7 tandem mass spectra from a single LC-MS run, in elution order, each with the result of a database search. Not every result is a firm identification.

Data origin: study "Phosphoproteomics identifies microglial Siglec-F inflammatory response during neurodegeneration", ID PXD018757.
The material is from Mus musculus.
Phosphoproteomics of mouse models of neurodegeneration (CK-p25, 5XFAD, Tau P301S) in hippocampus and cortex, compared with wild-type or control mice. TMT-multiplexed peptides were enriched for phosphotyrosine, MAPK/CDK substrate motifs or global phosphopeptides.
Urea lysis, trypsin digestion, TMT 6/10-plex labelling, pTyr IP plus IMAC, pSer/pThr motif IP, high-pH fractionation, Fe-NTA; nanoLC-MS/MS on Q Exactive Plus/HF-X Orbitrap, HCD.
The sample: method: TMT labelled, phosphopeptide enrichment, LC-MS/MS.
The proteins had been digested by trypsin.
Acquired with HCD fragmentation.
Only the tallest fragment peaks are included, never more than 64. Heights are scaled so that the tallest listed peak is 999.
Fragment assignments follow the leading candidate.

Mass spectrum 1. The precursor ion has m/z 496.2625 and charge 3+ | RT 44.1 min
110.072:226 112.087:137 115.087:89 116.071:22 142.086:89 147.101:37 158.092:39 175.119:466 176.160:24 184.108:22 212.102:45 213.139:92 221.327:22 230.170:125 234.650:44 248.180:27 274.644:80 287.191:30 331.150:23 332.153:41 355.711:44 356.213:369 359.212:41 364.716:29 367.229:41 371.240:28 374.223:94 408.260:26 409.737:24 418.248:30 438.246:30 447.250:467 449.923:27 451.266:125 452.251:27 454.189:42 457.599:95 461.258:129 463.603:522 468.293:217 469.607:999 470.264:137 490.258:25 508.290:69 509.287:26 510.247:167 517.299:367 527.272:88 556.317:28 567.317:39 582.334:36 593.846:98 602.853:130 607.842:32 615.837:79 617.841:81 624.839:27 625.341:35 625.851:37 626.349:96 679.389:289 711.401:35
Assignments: 175.119 = y1 +R; 371.240 = y3 +PV; 468.293 = y4 +P; 234.650 = y4++; 582.334 = y5 +N; 679.389 = y6 +P; 418.248 = y7++ +R; 517.299 = y9++ +PT; 287.191 = b1 +[+229.1629]-G; 454.189 = b2 +S[+79.9663]; 510.247 = b7++; 158.092 = y1-NH3; 451.266 = y4-NH3; 409.737 = y7-NH3++; 508.290 = y9-H2O++; 356.213 = b2-H3PO4; 355.711 = b5-H3PO4++; 461.258 = b7-H3PO4++; 607.842 = b10-H3PO4++; 463.603 = prec-H3PO4+++; 490.258 = prec-H2O+++; 184.108 = internal-PN-CO; 212.102 = internal-PN; 112.087 = imm. R-NH3; 230.170 = tag ion
Best match: [+229.1629]-GS[+79.9663]PTRPNPPVR - 0.98
Mods: a TMT 6/10/11-plex tag on the N-terminus and phosphorylation on S2
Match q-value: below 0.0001
Source protein: Dihydropyrimidinase-related protein 3 (Dpysl3, Q62188)

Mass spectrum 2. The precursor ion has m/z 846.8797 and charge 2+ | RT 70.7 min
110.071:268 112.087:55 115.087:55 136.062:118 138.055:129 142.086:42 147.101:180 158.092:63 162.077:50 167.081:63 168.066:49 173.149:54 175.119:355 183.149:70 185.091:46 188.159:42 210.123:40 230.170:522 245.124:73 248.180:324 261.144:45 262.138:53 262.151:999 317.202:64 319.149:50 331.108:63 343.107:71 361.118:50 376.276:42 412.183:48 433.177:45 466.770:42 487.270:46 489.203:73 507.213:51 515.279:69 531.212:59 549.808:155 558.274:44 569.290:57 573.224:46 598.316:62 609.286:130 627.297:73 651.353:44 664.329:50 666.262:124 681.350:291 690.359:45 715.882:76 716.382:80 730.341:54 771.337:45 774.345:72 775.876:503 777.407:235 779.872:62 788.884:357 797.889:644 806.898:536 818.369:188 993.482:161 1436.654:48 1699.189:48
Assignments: 175.119 = y1 +R; 262.151 = y2 +S; 664.329 = y6; 777.407 = y7 +L; 993.482 = y9 +TD; 317.202 = b1 +[+229.1629]-S; 158.092 = y1-NH3; 245.124 = y2-NH3; 487.270 = b3-H3PO4; 818.369 = b6-H3PO4; 797.889 = prec-H3PO4++; 112.087 = imm. R-NH3; 230.170 = tag ion
Best match: [+229.1629]-STS[+79.9663]DTDLVTSDSR - 0.70; else [+229.1629]-ST[+79.9663]SDTDLVTSDSR - 0.25
Source protein: E3 ubiquitin-protein ligase HECW1 (Hecw1, Q8K4P8)

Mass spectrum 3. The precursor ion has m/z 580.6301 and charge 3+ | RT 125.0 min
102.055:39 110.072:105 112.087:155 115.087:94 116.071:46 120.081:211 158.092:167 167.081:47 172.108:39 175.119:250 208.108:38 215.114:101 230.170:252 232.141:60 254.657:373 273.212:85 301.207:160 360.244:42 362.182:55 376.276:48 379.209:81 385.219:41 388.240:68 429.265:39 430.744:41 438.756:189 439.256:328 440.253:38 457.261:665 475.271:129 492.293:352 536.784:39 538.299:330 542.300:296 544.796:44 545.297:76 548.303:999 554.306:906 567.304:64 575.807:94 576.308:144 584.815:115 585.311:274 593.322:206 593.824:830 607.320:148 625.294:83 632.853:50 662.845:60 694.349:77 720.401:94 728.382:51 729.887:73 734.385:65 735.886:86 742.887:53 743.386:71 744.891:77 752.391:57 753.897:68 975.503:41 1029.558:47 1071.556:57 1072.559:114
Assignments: 175.119 = y1 +R; 232.141 = y2 +G; 379.209 = y3 +F; 492.293 = y4 +I; 607.320 = y5 +D; 720.401 = y6 +I; 438.756 = y7++ +R; 544.796 = y9++ +PD; 593.322 = y10++ +P; 301.207 = b1 +[+229.1629]-A; 388.240 = b2 +S; 158.092 = y1-NH3; 215.114 = y2-NH3; 362.182 = y3-NH3; 475.271 = y4-NH3; 1071.556 = y9-NH3; 584.815 = y10-NH3++; 457.261 = b3-H3PO4; 575.807 = b9-H3PO4++; 273.212 = a1; 360.244 = a2; 385.219 = internal-DRI; 694.349 = internal-PPDRID; 112.087 = imm. R-NH3; 120.081 = imm. F; 230.170 = tag ion
Best match: [+229.1629]-ASS[+79.9663]PPDRIDIFGR - 0.99
Mods: a TMT 6/10/11-plex tag on the N-terminus and phosphorylation on S3
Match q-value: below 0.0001
Source protein: Arginine and glutamate-rich protein 1 (Arglu1, Q3UL36)

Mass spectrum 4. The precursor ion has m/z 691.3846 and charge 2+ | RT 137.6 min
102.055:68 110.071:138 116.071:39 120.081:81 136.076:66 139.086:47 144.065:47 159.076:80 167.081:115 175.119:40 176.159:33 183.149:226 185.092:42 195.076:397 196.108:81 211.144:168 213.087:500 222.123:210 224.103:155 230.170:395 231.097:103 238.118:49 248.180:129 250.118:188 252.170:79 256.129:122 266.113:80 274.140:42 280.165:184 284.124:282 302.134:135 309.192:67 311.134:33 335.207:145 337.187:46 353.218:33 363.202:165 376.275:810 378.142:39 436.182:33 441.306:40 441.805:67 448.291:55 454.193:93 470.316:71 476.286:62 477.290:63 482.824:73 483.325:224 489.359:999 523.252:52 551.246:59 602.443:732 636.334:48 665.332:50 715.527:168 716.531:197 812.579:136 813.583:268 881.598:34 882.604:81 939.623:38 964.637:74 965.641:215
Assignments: 376.275 = y1 +K[+229.1629]; 489.359 = y2 +L; 602.443 = y3 +I; 715.527 = y4 +I; 812.579 = y5 +P; 144.065 = b1 +[+42.0106]-T; 231.097 = b2 +S; 302.134 = b3 +A; 881.598 = y6-H3PO4; 441.306 = y6-H3PO4++; 213.087 = b2-H2O; 284.124 = b3-H2O; 116.071 = a1; 274.140 = a3; 159.076 = internal-SA; 183.149 = internal-PI-CO; 211.144 = internal-PI; 378.142 = internal-S[+79.9663]PI; 230.170 = tag ion
Best match: [+42.0106]-TSATS[+79.9663]PIILK[+229.1629] - 0.95
Mods: acetylation on the N-terminus, phosphorylation on S5 and a TMT 6/10/11-plex tag on K10
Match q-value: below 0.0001
Source protein: Catenin alpha-2 (Ctnna2, Q61301)

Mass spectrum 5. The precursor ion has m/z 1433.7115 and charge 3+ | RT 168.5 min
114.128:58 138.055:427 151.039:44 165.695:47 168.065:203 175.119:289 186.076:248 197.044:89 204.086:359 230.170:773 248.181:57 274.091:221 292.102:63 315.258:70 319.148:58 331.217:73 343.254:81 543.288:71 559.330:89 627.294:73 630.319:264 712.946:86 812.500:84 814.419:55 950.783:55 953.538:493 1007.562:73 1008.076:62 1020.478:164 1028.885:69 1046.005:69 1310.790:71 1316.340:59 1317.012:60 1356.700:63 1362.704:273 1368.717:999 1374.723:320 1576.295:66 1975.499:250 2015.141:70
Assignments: 175.119 = y1 +R; 543.288 = y5; 630.319 = y6 +S; 953.538 = y9 +PLI; 1310.790 = y10 +K[+229.1629]; 812.500 = y13++ +SIL; 1007.562 = y17++; 343.254 = b1 +[+229.1629]-I; 559.330 = b3 +SE; 1020.478 = b7-H3PO4; 315.258 = a1; 230.170 = tag ion
Best match: [+229.1629]-ISENYS[+79.9663]DK[+229.1629]S[+79.9663]DVENADESSSSILK[+229.1629]PLISPAAER - 0.30; else [+229.1629]-ISENYS[+79.9663]DK[+229.1629]SDVENADESSS[+79.9663]SILK[+229.1629]PLISPAAER - 0.10; else [+229.1629]-ISENYS[+79.9663]DK[+229.1629]SDVENADES[+79.9663]SSSILK[+229.1629]PLISPAAER - 0.10; else [+229.1629]-ISENYS[+79.9663]DK[+229.1629]SDVENADESS[+79.9663]SSILK[+229.1629]PLISPAAER - 0.10

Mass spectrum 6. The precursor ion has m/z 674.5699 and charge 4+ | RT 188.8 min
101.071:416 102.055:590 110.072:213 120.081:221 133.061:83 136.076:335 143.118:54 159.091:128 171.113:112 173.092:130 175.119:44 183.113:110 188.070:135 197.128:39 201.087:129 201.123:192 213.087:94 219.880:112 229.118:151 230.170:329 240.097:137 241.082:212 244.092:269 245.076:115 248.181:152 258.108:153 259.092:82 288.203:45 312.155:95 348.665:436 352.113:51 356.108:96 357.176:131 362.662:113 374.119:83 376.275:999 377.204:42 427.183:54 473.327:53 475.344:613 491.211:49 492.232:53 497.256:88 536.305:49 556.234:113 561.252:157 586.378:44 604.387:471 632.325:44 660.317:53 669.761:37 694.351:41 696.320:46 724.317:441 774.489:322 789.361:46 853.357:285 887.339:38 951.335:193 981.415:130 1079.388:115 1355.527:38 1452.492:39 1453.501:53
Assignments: 376.275 = y1 +K[+229.1629]; 475.344 = y2 +V; 604.387 = y3 +E; 774.489 = y5 +VA; 377.204 = b1 +[+229.1629]-M[+15.9949]; 492.232 = b2 +D; 951.335 = b5 +S[+79.9663]YE; 1079.388 = b6 +Q; 1452.492 = b9 +EED; 586.378 = y3-H2O; 561.252 = b3-H3PO4; 724.317 = b4-H3PO4; 853.357 = b5-H3PO4; 887.339 = b5-CH4SO; 981.415 = b6-H3PO4; 143.118 = internal-VA-CO; 171.113 = internal-VA; 173.092 = internal-AE-CO; 201.087 = internal-AE; 201.123 = internal-DI-CO; 229.118 = internal-DI; 240.097 = internal-EQ-H2O; 241.082 = internal-EE-H2O; 244.092 = internal-DQ; 245.076 = internal-ED; 258.108 = internal-EQ; 259.092 = internal-EE; 356.108 = internal-EED-H2O; 357.176 = internal-IDQ; 374.119 = internal-EED; 101.071 = imm. Q; 102.055 = imm. E; 136.076 = imm. Y; 230.170 = tag ion; 1453.501 = b9 M+1
Best match: [+229.1629]-M[+15.9949]DS[+79.9663]YEQEEDIDQIVAEVK[+229.1629] - 0.99
Mods: a TMT 6/10/11-plex tag on the N-terminus, oxidation on M1, phosphorylation on S3 and a TMT 6/10/11-plex tag on K18
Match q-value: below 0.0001
Source protein: Amyloid-beta A4 precursor protein-binding family A member 1 (Apba1, B2RUJ5)

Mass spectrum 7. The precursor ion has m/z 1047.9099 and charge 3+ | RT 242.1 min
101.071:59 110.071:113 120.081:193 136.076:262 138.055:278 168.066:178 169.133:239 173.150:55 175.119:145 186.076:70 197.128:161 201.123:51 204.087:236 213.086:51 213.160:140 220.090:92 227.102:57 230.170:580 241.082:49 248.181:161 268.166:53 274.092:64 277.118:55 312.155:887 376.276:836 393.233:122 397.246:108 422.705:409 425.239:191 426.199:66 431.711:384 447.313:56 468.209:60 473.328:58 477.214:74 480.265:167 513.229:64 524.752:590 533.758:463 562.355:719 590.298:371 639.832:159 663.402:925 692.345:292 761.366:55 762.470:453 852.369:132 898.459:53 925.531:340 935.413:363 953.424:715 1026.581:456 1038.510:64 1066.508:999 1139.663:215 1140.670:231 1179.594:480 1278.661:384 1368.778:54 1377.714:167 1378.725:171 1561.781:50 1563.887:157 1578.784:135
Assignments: 376.276 = y1 +K[+229.1629]; 562.355 = y2 +W; 663.402 = y3 +T; 762.470 = y4 +V; 925.531 = y5 +Y; 1026.581 = y6 +T; 1139.663 = y7 +L; 1563.887 = y11; 393.233 = b1 +[+229.1629]-Y; 480.265 = b2 +S; 692.345 = b4 +PD; 852.369 = b5 +C[+57.0215]; 953.424 = b6 +T; 1066.508 = b7 +I; 1179.594 = b8 +I; 1278.661 = b9 +V; 935.413 = b6-H2O; 1561.781 = b12-NH3; 1038.510 = a7; 169.133 = internal-PV-CO; 197.128 = internal-PV; 201.123 = internal-VT; 213.086 = internal-PD; 213.160 = internal-IV; 312.155 = internal-PVD; 425.239 = internal-PVDI; 426.199 = internal-NPVD; 136.076 = imm. Y; 230.170 = tag ion; 1140.670 = y7 M+1
Best match: [+229.1629]-YSPDC[+57.0215]TIIVVSNPVDILTYVTWK[+229.1629] - 0.99
Mods: a TMT 6/10/11-plex tag on the N-terminus, carbamidomethylation on C5 and a TMT 6/10/11-plex tag on K23
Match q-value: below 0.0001
Source protein: L-lactate dehydrogenase B chain (Ldhb, P16125)